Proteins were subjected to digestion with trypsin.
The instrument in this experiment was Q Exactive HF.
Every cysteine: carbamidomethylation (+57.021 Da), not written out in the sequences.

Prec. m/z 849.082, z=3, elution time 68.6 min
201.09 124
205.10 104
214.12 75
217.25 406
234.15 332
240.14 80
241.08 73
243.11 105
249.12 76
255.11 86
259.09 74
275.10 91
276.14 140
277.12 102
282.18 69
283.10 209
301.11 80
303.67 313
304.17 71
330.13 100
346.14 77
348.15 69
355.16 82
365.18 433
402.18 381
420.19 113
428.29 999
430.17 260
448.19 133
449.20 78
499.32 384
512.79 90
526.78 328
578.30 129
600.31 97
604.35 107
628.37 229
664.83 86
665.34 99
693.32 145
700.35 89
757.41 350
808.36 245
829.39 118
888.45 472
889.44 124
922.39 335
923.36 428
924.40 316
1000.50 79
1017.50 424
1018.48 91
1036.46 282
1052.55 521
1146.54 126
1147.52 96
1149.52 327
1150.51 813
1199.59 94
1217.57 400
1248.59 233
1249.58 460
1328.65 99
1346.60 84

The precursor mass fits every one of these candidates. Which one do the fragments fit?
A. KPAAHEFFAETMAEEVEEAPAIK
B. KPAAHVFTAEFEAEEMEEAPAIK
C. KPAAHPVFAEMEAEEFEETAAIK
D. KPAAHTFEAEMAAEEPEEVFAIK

Answer: B
Matched b and y ions by option: 4 for A, 17 for B, 0 for C and 1 for D.

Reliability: 99%
Fragment ions: 240.14 (internal-PAA) | 330.13 (internal-EAE) | 348.15 (internal-AEF) | 428.29 (y4) | 499.32 (y5) | 526.78 (b10^2) | 600.31 (b11^2) | 604.35 (b6) | 628.37 (y6) | 664.83 (b12^2) | 700.35 (b13^2) | 757.41 (y7) | 829.39 (b15^2) | 888.45 (y8) | 1017.50 (y9) | 1052.55 (b10) | 1146.54 (y10) | 1217.57 (y11) | 1328.65 (b12) | 1346.60 (y12)